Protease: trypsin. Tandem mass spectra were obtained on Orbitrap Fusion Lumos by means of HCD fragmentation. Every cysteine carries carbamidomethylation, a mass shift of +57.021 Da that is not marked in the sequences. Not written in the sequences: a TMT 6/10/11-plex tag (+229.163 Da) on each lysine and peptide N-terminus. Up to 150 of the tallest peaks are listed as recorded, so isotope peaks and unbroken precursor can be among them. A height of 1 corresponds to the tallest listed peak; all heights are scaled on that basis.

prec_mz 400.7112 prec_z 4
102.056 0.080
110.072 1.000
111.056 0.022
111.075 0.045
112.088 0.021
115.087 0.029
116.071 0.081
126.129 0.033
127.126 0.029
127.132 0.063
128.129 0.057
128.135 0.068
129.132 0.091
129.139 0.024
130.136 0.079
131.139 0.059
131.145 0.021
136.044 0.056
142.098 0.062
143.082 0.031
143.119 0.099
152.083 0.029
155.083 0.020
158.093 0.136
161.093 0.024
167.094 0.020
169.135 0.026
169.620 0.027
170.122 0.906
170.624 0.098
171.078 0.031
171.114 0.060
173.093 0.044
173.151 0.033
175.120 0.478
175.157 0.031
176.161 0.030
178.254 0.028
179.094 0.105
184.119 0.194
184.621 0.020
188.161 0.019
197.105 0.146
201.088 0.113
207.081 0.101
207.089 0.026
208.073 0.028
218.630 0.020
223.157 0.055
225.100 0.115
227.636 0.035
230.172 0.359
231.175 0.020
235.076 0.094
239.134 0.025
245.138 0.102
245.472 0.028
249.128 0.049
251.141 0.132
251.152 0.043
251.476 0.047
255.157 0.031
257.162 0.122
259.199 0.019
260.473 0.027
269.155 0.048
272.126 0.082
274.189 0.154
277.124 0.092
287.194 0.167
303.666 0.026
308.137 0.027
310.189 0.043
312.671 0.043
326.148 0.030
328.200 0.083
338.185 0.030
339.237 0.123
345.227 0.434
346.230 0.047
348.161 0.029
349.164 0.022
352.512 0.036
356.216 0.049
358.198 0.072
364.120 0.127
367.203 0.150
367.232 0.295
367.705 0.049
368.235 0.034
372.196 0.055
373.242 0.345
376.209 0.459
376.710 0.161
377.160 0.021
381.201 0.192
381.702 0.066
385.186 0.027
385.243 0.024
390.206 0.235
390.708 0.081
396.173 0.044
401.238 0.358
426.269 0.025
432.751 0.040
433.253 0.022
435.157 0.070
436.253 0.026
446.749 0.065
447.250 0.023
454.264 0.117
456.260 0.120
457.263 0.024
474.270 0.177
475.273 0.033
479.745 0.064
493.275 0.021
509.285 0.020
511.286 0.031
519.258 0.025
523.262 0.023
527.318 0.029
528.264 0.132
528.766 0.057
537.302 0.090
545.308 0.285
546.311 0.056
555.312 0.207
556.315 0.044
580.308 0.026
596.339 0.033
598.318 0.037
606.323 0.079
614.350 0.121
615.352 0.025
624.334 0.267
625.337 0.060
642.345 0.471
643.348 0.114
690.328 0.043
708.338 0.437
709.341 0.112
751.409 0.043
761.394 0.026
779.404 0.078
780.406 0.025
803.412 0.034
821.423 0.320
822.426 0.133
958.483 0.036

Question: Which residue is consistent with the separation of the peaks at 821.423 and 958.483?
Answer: The step is 137.060; histidine (H) has residue mass 137.059 and matches it.

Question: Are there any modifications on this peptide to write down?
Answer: Yes. The peptide carries the following: dioxidation on M7.

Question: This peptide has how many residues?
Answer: The peptide is 12 residues long.

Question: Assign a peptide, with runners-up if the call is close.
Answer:
* HSTSHLM[+31.9898]AEAVR 90%

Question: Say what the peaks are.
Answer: 175.120 y1, 274.189 y2, 345.227 y3, 474.270 y4, 545.308 y5, 708.338 y6, 821.423 y7, 958.483 y8, 479.745 y8 2+, 523.262 y9 2+, 367.232 b1, 184.119 b1 2+, 454.264 b2, 227.636 b2 2+, 555.312 b3, 642.345 b4, 779.404 b5, 390.206 b5 2+, 260.473 b5 3+, 446.749 b6 2+, 528.264 b7 2+, 352.512 b7 3+, 158.093 y1-NH3, 257.162 y2-NH3, 328.200 y3-NH3, 456.260 y4-H2O, 690.328 y6-H2O, 803.412 y7-H2O, 436.253 b2-H2O, 218.630 b2-H2O 2+, 537.302 b3-H2O, 269.155 b3-H2O 2+, 624.334 b4-H2O, 312.671 b4-H2O 2+, 761.394 b5-H2O, 381.201 b5-H2O 2+, 519.258 b7-H2O 2+, 339.237 a1, 426.269 a2, 527.318 a3, 614.350 a4, 751.409 a5, 143.119 int AV-CO, 171.114 int AV, 173.093 int AE-CO, 197.105 int SH-CO, 201.088 int AE, 207.081 int M[+31.9898]A-CO, 207.089 int SH-H2O, 223.157 int HL-CO, 225.100 int SH, 235.076 int M[+31.9898]A, 249.128 int LM[+31.9898]-CO, 251.152 int HL, 272.126 int AEA, 277.124 int LM[+31.9898], 308.137 int TSH-H2O, 326.148 int TSH, 338.185 int SHL, 348.161 int LM[+31.9898]A, 364.120 int M[+31.9898]AE, 435.157 int M[+31.9898]AEA, 102.056 immonium E, 110.072 immonium H, 112.088 immonium R-NH3, 230.172 intact tag, 126.129 reporter, 127.126 reporter, 127.132 reporter, 128.129 reporter, 128.135 reporter, 129.132 reporter, 129.139 reporter, 130.136 reporter, 131.139 reporter, 131.145 reporter, 111.075 immonium H isotope, 184.621 b1 2+ isotope, 231.175 intact tag isotope, 346.230 y3 isotope, 368.235 b1 isotope, 381.702 b5-H2O 2+ isotope, 390.708 b5 2+ isotope, 447.250 b6 2+ isotope, 457.263 y4-H2O isotope, 475.273 y4 isotope, 528.766 b7 2+ isotope, 546.311 y5 isotope, 556.315 b3 isotope, 615.352 a4 isotope, 625.337 b4-H2O isotope, 643.348 b4 isotope, 709.341 y6 isotope, 780.406 b5 isotope, 822.426 y7 isotope

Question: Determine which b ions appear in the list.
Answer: b1, b2, b3, b4, b5, b6 and b7.